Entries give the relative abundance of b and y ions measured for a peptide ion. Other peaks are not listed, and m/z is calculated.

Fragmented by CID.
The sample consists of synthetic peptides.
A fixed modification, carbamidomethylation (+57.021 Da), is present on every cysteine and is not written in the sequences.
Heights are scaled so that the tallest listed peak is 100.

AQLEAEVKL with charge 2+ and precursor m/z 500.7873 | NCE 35
200.1030 40 b(2)
260.1969 35 y(2)
313.1870 15 b(3)
359.2653 12 y(3)
401.2395 2 y(7)^2
435.2400 39 b(8)^2
442.2296 16 b(4)
465.2687 6 y(8)^2
488.3079 7 y(4)
513.2667 10 b(5)
559.3450 17 y(5)
642.3093 14 b(6)
688.3876 36 y(6)
741.3777 78 b(7)
801.4716 100 y(7)
869.4727 23 b(8)
929.5302 1 y(8)

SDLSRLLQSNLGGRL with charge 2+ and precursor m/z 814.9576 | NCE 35
288.2030 1 y(2)
316.1503 1 b(3)
345.2245 1 y(3)
393.2294 1 b(7)^2
402.2459 2 y(4)
403.1823 1 b(4)
457.2587 1 b(8)^2
479.2774 1 y(9)^2
515.3300 1 y(5)
559.2834 2 b(5)
614.3383 1 b(11)^2
629.3729 2 y(6)
642.8489 1 b(12)^2
657.3860 18 y(12)^2
671.3597 1 b(13)^2
672.3675 1 b(6)
713.9281 100 y(13)^2
716.4050 5 y(7)
749.4102 16 b(14)^2
771.4415 1 y(14)^2
785.4516 4 b(7)
844.4636 6 y(8)
913.5101 4 b(8)
957.5476 6 y(9)
1000.5422 1 b(9)
1070.6317 6 y(10)
1114.5851 3 b(10)
1226.7328 1 y(11)
1227.6692 2 b(11)
1284.6907 1 b(12)
1313.7648 1 y(12)
1341.7122 1 b(13)
1426.8489 1 y(13)
1497.8132 1 b(14)

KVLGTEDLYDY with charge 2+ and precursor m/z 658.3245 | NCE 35
228.1707 3 b(2)
250.1656 1 b(5)^2
297.1081 49 y(2)
341.2547 12 b(3)
372.2003 1 b(7)^2
398.2762 3 b(4)
428.7424 1 b(8)^2
460.1714 23 y(3)
499.3239 17 b(5)
510.2740 3 b(9)^2
567.7875 63 b(10)^2
573.2555 4 y(4)
628.3665 11 b(6)
688.2825 5 y(5)
743.3934 8 b(7)
817.3250 10 y(6)
856.4775 50 b(8)
918.3727 2 y(7)
975.3942 17 y(8)
1019.5408 100 b(9)
1088.4783 14 y(9)
1134.5677 67 b(10)
1187.5466 1 y(10)

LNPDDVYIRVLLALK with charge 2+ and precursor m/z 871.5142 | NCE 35
260.1969 2 y(2)
325.1870 1 b(3)
331.2340 5 y(3)
440.2140 1 b(4)
444.3181 6 y(4)
463.3315 1 y(8)^2
543.7825 1 b(9)^2
555.2409 2 b(5)
557.4021 6 y(5)
593.3168 9 b(10)^2
594.3973 12 y(10)^2
649.8588 5 b(11)^2
651.9108 15 y(11)^2
654.3093 2 b(6)
656.4705 3 y(6)
706.4008 9 b(12)^2
709.4243 2 y(12)^2
741.9194 13 b(13)^2
757.9507 100 y(13)^2
812.5717 10 y(7)
814.9722 10 y(14)^2
817.3727 9 b(7)
925.6557 4 y(8)
930.4567 2 b(8)
1086.5579 3 b(9)
1088.7190 11 y(9)
1185.6262 8 b(10)
1187.7875 11 y(10)
1298.7103 9 b(11)
1302.8143 5 y(11)
1411.7944 11 b(12)
1417.8413 1 y(12)
1482.8315 12 b(13)
1514.8940 7 y(13)
1595.9155 9 b(14)

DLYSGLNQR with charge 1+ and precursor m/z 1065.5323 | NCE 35
303.1775 1 y(2)
392.1816 1 b(3)
417.2205 1 y(3)
479.2137 1 b(4)
530.3045 1 y(4)
536.2351 1 b(5)
587.3260 2 y(5)
649.3192 1 b(6)
674.3580 2 y(6)
763.3621 1 b(7)
837.4213 3 y(7)
891.4207 2 b(8)
950.5054 100 y(8)

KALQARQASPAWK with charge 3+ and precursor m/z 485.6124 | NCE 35
147.1128 6 y(1)
157.1153 1 b(3)^2
167.0997 1 y(2)^2
200.1394 2 b(2)
221.1446 1 b(4)^2
251.1446 1 y(4)^2
294.6606 1 y(5)^2
313.2234 2 b(3)
333.1921 14 y(2)
334.7137 4 b(6)^2
398.7430 1 b(7)^2
404.2292 2 y(3)
441.2820 1 b(4)
472.2591 4 y(8)^2
477.7776 2 b(9)^2
501.2820 14 y(4)
507.7776 12 y(9)^2
512.3191 1 b(5)
526.3040 2 b(10)^2
561.8226 26 b(11)^2
571.8069 25 y(10)^2
588.3140 6 y(5)
628.3489 100 y(11)^2
654.8622 29 b(12)^2
659.3511 4 y(6)
668.4202 15 b(6)
787.4097 4 y(7)
796.4788 1 b(7)
867.5159 1 b(8)
943.5108 1 y(8)
954.5479 1 b(9)
1014.5479 1 y(9)
1051.6007 1 b(10)
1122.6378 1 b(11)
1142.6066 1 y(10)

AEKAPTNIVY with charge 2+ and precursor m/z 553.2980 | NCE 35
182.0812 10 y(1)
201.0870 2 b(2)
249.1396 1 b(5)^2
281.1496 12 y(2)
329.1819 4 b(3)
394.2336 1 y(3)
400.2191 7 b(4)
413.2269 34 b(8)^2
453.2582 1 y(8)^2
462.7611 100 b(9)^2
497.2718 1 b(5)
508.2766 1 y(4)
598.3195 1 b(6)
609.3243 1 y(5)
706.3770 6 y(6)
712.3624 3 b(7)
777.4141 5 y(7)
825.4465 31 b(8)
905.5091 7 y(8)
924.5149 26 b(9)

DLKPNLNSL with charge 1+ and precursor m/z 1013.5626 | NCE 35
333.1768 1 y(3)
357.2133 1 b(3)
446.2609 2 y(4)
454.2660 1 b(4)
560.3038 1 y(5)
568.3090 3 b(5)
657.3566 100 y(6)
681.3930 14 b(6)
785.4516 22 y(7)
795.4359 9 b(7)
882.4680 91 b(8)
898.5356 52 y(8)

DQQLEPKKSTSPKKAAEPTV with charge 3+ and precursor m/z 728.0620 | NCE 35
219.1339 1 y(2)
244.0928 7 b(2)
316.1867 15 y(3)
358.2029 1 y(7)^2
372.1514 10 b(3)
420.2165 1 b(7)^2
422.2504 1 y(8)^2
445.2293 1 y(4)
470.7767 3 y(9)^2
484.2640 1 b(8)^2
485.2354 8 b(4)
514.2928 2 y(10)^2
516.2664 1 y(5)
564.8166 2 y(11)^2
578.3038 1 b(10)^2
587.3035 1 y(6)
608.3326 5 y(12)^2
614.2780 8 b(5)
621.8199 3 b(11)^2
670.3463 1 b(12)^2
672.3801 8 y(13)^2
711.3308 2 b(6)
715.3985 2 y(7)
734.3937 1 b(13)^2
736.4276 1 y(14)^2
784.9540 53 y(15)^2
798.4412 2 b(14)^2
833.9598 1 b(15)^2
839.4258 1 b(7)
843.4935 2 y(8)
849.4753 25 y(16)^2
869.4783 9 b(16)^2
906.0173 44 y(17)^2
933.9996 100 b(17)^2
940.5462 9 y(9)
967.5208 3 b(8)
970.0466 24 y(18)^2
982.5260 3 b(18)^2
1027.5782 3 y(10)
1033.0498 2 b(19)^2
1034.0758 2 y(19)^2
1054.5527 1 b(9)
1128.6259 1 y(11)
1155.6005 1 b(10)
1215.6580 2 y(12)
1242.6324 2 b(11)
1339.6852 1 b(12)
1343.7529 1 y(13)
1467.7802 1 b(13)
1471.8479 1 y(14)
1568.9006 1 y(15)
1595.8751 1 b(14)

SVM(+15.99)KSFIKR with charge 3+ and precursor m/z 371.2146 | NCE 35
152.1106 1 y(2)^2
175.1190 3 y(1)
187.1077 10 b(2)
208.6526 1 y(3)^2
231.6227 1 b(4)^2
275.1387 1 b(5)^2
282.1868 1 y(4)^2
303.2139 6 y(2)
325.7029 3 y(5)^2
334.1431 1 b(3)
348.6729 1 b(6)^2
389.7503 7 y(6)^2
416.2980 4 y(3)
462.2381 1 b(4)
463.2680 100 y(7)^2
469.2624 1 b(8)^2
512.8022 4 y(8)^2
549.2701 1 b(5)
563.3664 1 y(4)
650.3984 4 y(5)
696.3385 1 b(6)
778.4934 1 y(6)
809.4226 1 b(7)

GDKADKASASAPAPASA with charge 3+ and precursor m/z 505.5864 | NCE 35
151.0790 1 b(3)^2
173.0557 1 b(2)
177.0870 1 y(2)
244.1110 1 b(5)^2
248.1241 4 y(3)
301.1506 2 b(3)
308.1585 1 b(6)^2
345.1768 2 y(4)
372.1878 1 b(4)
387.1931 1 b(8)^2
416.2140 19 y(5)
422.7116 2 b(9)^2
466.2276 8 b(10)^2
487.2147 10 b(5)
513.2667 1 y(6)
550.2725 42 b(12)^2
572.2856 3 y(13)^2
584.3038 4 y(7)
585.7911 6 b(13)^2
615.3097 2 b(6)
634.3175 40 b(14)^2
669.8361 14 b(15)^2
671.3359 2 y(8)
671.8517 2 y(15)^2
686.3468 3 b(7)
713.3521 100 b(16)^2
729.3652 1 y(16)^2
742.3730 1 y(9)
773.3788 1 b(8)
829.4050 1 y(10)
844.4159 1 b(9)
900.4421 1 y(11)
931.4479 1 b(10)
1002.4850 1 b(11)
1028.5371 1 y(12)
1170.5750 1 b(13)

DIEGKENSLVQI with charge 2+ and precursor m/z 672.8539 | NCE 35
229.1183 6 b(2)
260.1605 29 y(2)
336.6636 1 b(6)^2
358.1609 6 b(3)
359.2289 16 y(3)
393.6851 1 b(7)^2
415.1823 2 b(4)
437.2010 1 b(8)^2
472.3130 5 y(4)
493.7431 21 b(9)^2
543.2773 64 b(5)
558.7984 38 y(10)^2
559.3450 38 y(5)
607.3066 100 b(11)^2
615.3405 2 y(11)^2
672.3199 1 b(6)
673.3879 1 y(6)
786.3629 11 b(7)
802.4305 4 y(7)
873.3948 11 b(8)
930.5255 2 y(8)
986.4789 57 b(9)
987.5469 37 y(9)
1085.5474 100 b(10)
1116.5895 8 y(10)
1213.6060 3 b(11)
1229.6736 1 y(11)